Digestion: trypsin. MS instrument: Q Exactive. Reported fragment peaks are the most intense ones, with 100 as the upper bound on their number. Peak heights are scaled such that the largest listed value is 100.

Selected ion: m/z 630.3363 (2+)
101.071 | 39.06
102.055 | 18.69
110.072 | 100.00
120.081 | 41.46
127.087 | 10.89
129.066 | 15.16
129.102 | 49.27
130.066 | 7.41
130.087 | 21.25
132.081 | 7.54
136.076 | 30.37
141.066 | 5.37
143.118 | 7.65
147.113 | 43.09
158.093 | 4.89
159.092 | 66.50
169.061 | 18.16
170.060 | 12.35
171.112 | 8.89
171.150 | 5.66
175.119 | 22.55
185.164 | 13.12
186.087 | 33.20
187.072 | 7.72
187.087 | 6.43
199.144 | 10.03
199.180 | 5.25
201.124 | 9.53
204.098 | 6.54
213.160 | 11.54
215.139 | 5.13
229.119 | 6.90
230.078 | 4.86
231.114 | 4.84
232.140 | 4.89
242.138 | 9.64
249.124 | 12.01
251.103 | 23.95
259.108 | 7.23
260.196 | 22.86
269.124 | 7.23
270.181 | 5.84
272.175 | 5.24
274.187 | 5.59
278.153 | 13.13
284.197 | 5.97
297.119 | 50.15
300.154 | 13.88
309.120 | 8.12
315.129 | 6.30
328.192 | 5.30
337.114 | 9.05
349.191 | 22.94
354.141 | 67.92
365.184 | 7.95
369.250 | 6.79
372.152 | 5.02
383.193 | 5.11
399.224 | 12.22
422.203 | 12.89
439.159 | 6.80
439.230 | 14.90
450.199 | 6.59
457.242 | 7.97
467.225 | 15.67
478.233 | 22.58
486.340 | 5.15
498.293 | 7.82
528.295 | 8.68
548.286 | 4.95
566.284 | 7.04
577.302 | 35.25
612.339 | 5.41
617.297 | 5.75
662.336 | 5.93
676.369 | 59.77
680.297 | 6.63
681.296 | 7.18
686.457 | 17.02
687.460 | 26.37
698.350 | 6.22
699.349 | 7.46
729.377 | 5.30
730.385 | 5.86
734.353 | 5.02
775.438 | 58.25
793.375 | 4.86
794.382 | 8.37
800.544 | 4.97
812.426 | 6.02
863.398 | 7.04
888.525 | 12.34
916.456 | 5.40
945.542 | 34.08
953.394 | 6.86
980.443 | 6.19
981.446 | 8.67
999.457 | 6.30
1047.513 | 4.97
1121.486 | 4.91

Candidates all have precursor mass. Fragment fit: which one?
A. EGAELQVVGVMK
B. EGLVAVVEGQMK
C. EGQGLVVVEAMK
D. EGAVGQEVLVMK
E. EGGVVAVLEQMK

C
b and y ions matched in the spectrum: 3 for A, 5 for B, 12 for C, 3 for D and 4 for E.

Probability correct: 0.99
Peak labels: 101.071 immonium Q, 102.055 a1, 129.102 y1-H2O, 130.087 y1-NH3, 147.113 y1, 169.061 b2-H2O, 187.072 b2, 270.181 int(GLV), 278.153 y2, 297.119 b3-H2O, 300.154 int(VEA), 315.129 b3, 349.191 y3, 354.141 b4-H2O, 369.250 int(GLVV), 372.152 b4, 399.224 int(VVEA), 467.225 b5-H2O, 478.233 y4, 528.295 y10-H2O^2+, 577.302 y5, 676.369 y6, 775.438 y7, 888.525 y8, 945.542 y9